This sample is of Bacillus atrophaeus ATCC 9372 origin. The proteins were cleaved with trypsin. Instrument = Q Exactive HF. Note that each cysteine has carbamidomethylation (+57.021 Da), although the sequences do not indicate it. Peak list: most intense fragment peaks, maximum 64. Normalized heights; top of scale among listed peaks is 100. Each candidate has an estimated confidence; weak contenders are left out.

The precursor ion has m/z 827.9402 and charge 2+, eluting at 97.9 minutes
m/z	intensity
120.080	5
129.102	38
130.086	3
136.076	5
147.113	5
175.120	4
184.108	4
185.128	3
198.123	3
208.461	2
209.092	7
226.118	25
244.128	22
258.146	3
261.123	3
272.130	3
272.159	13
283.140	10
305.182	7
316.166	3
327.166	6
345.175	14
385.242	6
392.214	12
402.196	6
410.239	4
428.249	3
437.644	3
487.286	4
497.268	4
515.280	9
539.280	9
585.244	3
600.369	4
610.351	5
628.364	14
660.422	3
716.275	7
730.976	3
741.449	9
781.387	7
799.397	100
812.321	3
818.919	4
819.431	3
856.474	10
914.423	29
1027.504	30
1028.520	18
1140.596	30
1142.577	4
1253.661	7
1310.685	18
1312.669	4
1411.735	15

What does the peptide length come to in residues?
A total of 15 residues.

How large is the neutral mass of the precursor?
1653.866 Da. Working: subtract the proton mass 1.00728 from the m/z, then multiply by 2.

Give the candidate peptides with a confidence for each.
DKTGLLIDPYFSGTK [0.99]

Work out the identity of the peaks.
* 147.113 = y1
* 305.182 = y3
* 392.214 = y4
* 539.280 = y5
* 799.397 = y7
* 914.423 = y8
* 1027.504 = y9
* 1140.596 = y10
* 1253.661 = y11
* 1310.685 = y12
* 1411.735 = y13
* 244.128 = b2
* 345.175 = b3
* 402.196 = b4
* 515.280 = b5
* 628.364 = b6
* 741.449 = b7
* 856.474 = b8
* 129.102 = y1-H2O
* 130.086 = y1-NH3
* 781.387 = y7-H2O
* 226.118 = b2-H2O
* 327.166 = b3-H2O
* 497.268 = b5-H2O
* 610.351 = b6-H2O
* 487.286 = a5
* 600.369 = a6
* 818.919 = parent-H2O++
* 819.431 = parent-NH3++
* 261.123 = int PY
* 272.159 = int TGL
* 385.242 = int TGLL
* 120.080 = immonium F
* 136.076 = immonium Y

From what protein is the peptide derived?
Glycerol kinase (glpK, A0ABM5LU50), residues 125 to 139.

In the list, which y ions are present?
y1, y3, y4, y5, y7, y8, y9, y10, y11, y12 and y13.

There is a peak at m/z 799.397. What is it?
The ion observed at m/z 799.397 is y7. It represents the last 7 residues (PYFSGTK), charge 1+.